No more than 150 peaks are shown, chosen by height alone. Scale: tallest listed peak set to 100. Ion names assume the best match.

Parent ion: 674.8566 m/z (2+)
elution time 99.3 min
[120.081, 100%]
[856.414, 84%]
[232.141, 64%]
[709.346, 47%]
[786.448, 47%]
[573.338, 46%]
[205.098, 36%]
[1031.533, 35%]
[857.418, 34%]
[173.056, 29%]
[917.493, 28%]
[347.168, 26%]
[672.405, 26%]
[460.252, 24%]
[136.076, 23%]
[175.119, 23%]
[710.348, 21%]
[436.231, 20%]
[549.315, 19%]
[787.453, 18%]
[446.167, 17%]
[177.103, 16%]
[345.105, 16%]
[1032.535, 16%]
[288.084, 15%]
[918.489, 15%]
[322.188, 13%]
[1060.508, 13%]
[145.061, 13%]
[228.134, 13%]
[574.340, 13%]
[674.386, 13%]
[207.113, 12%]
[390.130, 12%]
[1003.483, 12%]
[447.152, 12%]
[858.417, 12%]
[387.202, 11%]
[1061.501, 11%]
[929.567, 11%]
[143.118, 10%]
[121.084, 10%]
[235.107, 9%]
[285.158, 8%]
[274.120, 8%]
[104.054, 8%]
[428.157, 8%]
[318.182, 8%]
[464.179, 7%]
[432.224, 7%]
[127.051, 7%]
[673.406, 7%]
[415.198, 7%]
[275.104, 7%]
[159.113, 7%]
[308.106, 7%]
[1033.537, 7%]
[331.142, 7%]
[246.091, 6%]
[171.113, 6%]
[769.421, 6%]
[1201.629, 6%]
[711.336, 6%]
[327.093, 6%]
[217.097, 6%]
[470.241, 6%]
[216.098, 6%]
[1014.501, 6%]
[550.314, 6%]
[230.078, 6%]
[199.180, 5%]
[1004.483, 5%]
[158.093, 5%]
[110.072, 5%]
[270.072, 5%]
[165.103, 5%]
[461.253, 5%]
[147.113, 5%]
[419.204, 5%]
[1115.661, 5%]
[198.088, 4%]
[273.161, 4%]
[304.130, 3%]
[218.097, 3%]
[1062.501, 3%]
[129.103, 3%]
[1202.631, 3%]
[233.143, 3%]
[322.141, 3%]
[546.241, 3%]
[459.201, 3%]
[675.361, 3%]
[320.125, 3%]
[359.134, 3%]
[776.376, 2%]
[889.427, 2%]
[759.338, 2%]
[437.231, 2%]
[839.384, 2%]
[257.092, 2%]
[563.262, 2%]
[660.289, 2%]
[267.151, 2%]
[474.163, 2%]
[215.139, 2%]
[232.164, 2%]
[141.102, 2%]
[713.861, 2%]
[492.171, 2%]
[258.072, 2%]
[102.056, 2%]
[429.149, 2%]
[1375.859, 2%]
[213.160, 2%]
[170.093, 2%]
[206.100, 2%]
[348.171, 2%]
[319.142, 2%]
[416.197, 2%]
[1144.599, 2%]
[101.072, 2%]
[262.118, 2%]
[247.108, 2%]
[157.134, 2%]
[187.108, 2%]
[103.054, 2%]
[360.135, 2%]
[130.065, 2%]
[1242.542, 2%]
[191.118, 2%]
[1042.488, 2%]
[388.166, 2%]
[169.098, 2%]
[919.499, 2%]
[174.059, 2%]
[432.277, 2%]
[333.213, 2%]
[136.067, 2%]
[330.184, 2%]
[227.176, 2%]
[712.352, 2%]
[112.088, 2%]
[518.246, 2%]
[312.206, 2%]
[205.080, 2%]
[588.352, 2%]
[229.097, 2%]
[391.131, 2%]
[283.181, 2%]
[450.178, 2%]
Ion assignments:
- 175.119: y1
- 232.141: y2
- 347.168: y3
- 460.252: y4
- 573.338: y5
- 672.405: y6
- 786.448: y7
- 917.493: y8
- 1031.533: y9
- 1201.629: y11
- 205.098: b2
- 318.182: b3
- 432.224: b4
- 563.262: b5
- 776.376: b7
- 158.093: y1-NH3
- 769.421: y7-NH3
- 1014.501: y9-NH3
- 415.198: b4-NH3
- 546.241: b5-NH3
- 660.289: b6-NH3
- 177.103: a2
- 143.118: GL-CO internal
- 171.113: GL internal
- 199.180: LI-CO internal
- 213.160: VL internal
- 218.097: NM-CO internal
- 227.176: LI internal
- 228.134: LN internal
- 246.091: NM internal
- 285.158: GLN internal
- 360.135: NMN internal
- 416.197: GLNM internal
- 459.201: NMNV internal
- 104.054: imm M
- 112.088: imm R-NH3
- 120.081: imm F
- 121.084: imm F iso1
- 206.100: b2 iso1
- 233.143: y2 iso1
- 348.171: y3 iso1
- 461.253: y4 iso1
- 574.340: y5 iso1
- 673.406: y6 iso1
- 787.453: y7 iso1
- 918.489: y8 iso1
- 919.499: y8 iso2
- 1032.535: y9 iso1
- 1033.537: y9 iso2
- 1202.631: y11 iso1
Sequence: FGLNMNVLIDGR (high, 99%)
Calculated mass: 1347.6969 Da; Precursor mass error: +1.3 ppm; Matched intensity: 49%; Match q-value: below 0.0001; From protein: DNA topoisomerase 4 subunit A (parC, A1B539); Location: 342-353; Measured neutral mass: 1347.699 Da; Order taken from the database: none
Likely interfering peptide: DGDGFFC[Carbamidomethyl]LNFR [z=2] - b2 173.056, b3 288.084, y2 322.188, b4 345.105, y3 436.231, b5 492.171, y4 549.315, y5 709.346, y6 856.414, y7 1003.483, y8 1060.508

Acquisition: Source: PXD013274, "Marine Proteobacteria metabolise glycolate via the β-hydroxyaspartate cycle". The sample was sourced from Paracoccus denitrificans PD1222. The study asks how marine Proteobacteria assimilate glyoxylate derived from glycolate, and proposes the β-hydroxyaspartate cycle. The proteome of Paracoccus denitrificans grown on glycolate was compared with growth on succinate, with four replicate cultures per carbon source. Sample conditions: strain: PD1222; material: cells; time: mid-exponential phase; extract: SDS lysate, tryptic peptides (SP3). The sample was digested using trypsin. Run on Q Exactive.